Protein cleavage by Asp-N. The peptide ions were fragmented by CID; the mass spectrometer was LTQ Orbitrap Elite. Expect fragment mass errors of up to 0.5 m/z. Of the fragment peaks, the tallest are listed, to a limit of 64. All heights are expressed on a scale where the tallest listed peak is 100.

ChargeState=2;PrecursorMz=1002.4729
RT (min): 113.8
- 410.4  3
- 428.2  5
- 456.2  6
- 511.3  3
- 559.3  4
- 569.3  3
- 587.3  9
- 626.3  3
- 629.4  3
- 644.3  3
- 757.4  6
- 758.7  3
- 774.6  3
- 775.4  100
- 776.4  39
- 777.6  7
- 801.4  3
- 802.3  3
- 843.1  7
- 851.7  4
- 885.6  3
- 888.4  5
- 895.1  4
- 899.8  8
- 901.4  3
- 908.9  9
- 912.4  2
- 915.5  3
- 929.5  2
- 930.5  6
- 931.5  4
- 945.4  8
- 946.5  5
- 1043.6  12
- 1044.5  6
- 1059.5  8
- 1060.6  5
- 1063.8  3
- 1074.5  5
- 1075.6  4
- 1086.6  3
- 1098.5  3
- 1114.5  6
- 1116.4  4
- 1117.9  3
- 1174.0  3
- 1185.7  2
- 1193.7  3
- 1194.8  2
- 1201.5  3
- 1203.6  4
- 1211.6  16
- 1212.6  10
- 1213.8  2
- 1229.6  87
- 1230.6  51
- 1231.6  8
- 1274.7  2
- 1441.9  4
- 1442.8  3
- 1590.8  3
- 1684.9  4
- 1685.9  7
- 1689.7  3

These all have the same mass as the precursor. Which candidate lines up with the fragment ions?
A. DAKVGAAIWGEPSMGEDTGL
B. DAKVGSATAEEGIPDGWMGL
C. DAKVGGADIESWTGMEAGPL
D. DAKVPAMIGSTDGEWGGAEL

Option B. Looking at matched b and y ions, we get 6 for A, 19 for B, 7 for C and 4 for D.

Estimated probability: 99%
Peak assignments:
775.4	y7
1229.6	b13
1230.6	b13 M+1
776.4	y7 M+1
1211.6	b13-H2O
1059.5	b11
945.4	y9
930.5	b10
757.4	y7-H2O
1060.6	b11 M+1
1074.5	y10
946.5	y9 M+1
888.4	y8
1684.9	b17
1075.6	y10 M+1
1116.4	b12
931.5	b10 M+1
1203.6	y11
801.4	b9
1590.8	y16
629.4	b7
1098.5	b12-H2O
1689.7	y17
1274.7	y12
912.4	b10-H2O